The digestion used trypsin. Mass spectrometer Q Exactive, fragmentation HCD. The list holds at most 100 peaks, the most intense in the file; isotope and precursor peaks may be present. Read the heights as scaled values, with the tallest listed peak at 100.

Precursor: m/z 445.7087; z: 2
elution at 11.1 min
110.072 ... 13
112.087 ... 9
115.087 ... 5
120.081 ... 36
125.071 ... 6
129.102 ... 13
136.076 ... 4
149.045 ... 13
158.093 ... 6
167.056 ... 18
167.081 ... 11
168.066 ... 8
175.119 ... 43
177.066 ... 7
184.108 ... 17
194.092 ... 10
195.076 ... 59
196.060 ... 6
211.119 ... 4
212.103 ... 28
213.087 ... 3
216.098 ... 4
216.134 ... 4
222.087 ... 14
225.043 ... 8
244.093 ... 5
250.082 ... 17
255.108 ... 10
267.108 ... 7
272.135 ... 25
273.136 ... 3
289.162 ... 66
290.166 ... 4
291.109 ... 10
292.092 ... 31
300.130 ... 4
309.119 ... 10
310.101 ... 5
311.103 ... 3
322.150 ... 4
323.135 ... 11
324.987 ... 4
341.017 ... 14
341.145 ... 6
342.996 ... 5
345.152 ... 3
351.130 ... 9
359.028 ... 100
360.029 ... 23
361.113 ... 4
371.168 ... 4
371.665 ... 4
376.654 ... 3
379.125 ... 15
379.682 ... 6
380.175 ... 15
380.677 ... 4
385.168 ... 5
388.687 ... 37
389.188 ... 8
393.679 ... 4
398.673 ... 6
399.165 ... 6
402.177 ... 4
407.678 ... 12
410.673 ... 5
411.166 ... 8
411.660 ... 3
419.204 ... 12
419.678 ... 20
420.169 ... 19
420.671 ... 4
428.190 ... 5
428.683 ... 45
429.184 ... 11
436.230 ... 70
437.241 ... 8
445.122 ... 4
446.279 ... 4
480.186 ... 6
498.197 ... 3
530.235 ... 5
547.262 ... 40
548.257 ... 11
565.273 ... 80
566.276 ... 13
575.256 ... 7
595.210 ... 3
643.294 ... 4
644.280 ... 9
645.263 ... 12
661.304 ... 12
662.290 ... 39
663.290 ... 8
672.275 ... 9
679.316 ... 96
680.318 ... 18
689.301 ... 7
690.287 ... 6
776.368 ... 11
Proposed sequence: NPNEFNR (near certain)
Modifications: none
Chemical formula: C37H55N13O13
Monoisotopic mass: 889.4042 Da
Error: -1.6 ppm
Intensity explained: 55%
Bonds covered: 6 of 6
Precursor neutral mass: 889.403 Da
Peak labels: 112.09 is immonium R-NH3; 120.08 is immonium F; 158.09 is y1-NH3+; 175.12 is y1+; 184.11 is a2+; 194.09 is b2-H2O+; 195.08 is b2-NH3+; 212.10 is b2+; 216.10 is int. NE-CO; 244.09 is int. NE; 272.14 is y2-NH3+; 273.14 is y2-NH3+ M+1; 289.16 is y2+; 290.17 is y2+ M+1; 309.12 is b3-NH3+; 323.14 is int. PNE-H2O; 341.15 is int. PNE; 379.68 is y6-H2O++; 380.18 is y6-NH3++; 380.68 is y6-NH3++ M+1; 388.69 is y6++; 389.19 is y6++ M+1; 419.20 is y3-NH3+; 436.23 is y3+; 547.26 is y4-H2O+; 565.27 is y4+; 566.28 is y4+ M+1; 661.30 is y5-H2O+; 662.29 is y5-NH3+; 663.29 is y5-NH3+ M+1; 679.32 is y5+; 680.32 is y5+ M+1; 776.37 is y6+